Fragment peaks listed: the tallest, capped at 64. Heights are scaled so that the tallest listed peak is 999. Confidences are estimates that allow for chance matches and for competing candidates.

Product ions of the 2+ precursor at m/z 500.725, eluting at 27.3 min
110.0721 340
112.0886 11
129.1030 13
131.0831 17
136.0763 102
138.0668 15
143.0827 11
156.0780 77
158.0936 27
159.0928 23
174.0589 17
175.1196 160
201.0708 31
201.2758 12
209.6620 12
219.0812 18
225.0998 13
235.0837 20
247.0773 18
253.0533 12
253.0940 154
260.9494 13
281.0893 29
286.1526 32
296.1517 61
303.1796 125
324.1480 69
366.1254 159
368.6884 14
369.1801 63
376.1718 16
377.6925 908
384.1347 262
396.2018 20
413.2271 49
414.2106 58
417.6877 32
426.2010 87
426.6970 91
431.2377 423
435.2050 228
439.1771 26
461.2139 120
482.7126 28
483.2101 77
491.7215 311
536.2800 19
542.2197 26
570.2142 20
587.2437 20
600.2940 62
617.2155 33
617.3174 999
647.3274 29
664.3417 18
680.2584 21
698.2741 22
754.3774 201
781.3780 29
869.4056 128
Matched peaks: y1 = 175.12, y2 = 303.18, y3 = 431.24, y4 = 617.32, y5 = 754.38, y5^2+ = 377.69, y6 = 869.41, y6^2+ = 435.21, b2 = 247.08, b3 = 384.13, b4 = 570.21, b5 = 698.27, y1-NH3 = 158.09, y2-NH3 = 286.15, y3-H2O = 413.23, y3-NH3 = 414.21, y4-NH3 = 600.29, y5-NH3^2+ = 369.18, y6-H2O^2+ = 426.20, y6-NH3^2+ = 426.70, b3-H2O = 366.13, b5-H2O = 680.26, a2 = 219.08, a4 = 542.22, parent-H2O^2+ = 491.72, internal DH-CO = 225.10, internal DH = 253.09, internal HW-CO = 296.15, internal HW = 324.15, internal DHW = 439.18, immonium H = 110.07, immonium R-NH3 = 112.09, immonium W = 159.09
Proposed sequence: MDHWQQR
Assignment confidence: near certain
Modified residues: none
Explained intensity: 86%
From protein: Methionine adenosyltransferase 2 subunit beta (MAT2B, Q9NZL9)
Species: Homo sapiens
Order taken from the database: none

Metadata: Species sampled: Homo sapiens. Ions fragmented via HCD.